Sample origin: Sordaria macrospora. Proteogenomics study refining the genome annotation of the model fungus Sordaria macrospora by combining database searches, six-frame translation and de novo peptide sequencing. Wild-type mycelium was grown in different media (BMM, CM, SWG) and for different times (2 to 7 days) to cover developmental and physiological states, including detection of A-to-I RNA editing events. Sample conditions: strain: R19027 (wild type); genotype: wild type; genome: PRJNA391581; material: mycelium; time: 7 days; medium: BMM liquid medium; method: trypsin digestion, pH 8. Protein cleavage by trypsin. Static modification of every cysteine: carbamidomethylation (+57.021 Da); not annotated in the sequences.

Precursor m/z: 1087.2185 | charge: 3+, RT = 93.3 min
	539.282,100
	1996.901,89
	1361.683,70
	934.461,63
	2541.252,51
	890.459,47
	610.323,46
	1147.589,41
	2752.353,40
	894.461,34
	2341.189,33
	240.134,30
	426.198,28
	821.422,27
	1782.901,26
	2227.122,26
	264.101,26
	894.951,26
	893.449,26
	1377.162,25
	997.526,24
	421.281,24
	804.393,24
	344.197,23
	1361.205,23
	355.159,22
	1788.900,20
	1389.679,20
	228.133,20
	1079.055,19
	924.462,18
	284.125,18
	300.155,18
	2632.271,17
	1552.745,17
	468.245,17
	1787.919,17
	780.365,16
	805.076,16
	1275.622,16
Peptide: VYVEKDGVPVSPFHDIPLYANAEQTILNM
Match confidence: tentative
Observed mass: 3258.634 Da
Ion assignments:
y2: 264.101
b3-H2O: 344.197
b8: 890.459
b25-NH3++: 1377.162
b16: 1782.901
b20: 2227.122
b21: 2341.189
b23: 2541.252
b25-H2O: 2752.353